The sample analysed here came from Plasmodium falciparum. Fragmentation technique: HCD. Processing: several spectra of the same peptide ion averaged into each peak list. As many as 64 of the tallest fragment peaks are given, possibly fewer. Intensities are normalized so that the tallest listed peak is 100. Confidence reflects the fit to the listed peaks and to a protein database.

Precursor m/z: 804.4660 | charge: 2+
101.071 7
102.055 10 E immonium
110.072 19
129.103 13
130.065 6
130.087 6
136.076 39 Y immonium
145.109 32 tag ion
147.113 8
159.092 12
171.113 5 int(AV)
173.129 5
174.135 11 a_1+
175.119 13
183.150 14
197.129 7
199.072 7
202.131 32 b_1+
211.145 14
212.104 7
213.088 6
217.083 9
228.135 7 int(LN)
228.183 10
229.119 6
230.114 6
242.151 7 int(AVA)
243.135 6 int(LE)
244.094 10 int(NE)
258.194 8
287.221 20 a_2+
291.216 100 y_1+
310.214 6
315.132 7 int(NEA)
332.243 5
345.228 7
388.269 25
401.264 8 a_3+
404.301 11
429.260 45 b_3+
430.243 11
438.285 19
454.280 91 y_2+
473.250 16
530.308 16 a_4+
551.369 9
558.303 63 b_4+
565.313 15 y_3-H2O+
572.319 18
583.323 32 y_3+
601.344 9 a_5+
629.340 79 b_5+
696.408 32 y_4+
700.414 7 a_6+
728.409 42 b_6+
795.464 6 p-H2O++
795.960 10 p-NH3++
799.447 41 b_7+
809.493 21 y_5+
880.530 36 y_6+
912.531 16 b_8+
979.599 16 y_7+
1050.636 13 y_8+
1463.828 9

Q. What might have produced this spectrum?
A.
* [iTRAQ4plex]-GLNEAVALLEYK[iTRAQ4plex] (firm, 99%)

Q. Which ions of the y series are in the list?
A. y1, y2, y3, y4, y5, y6, y7 and y8.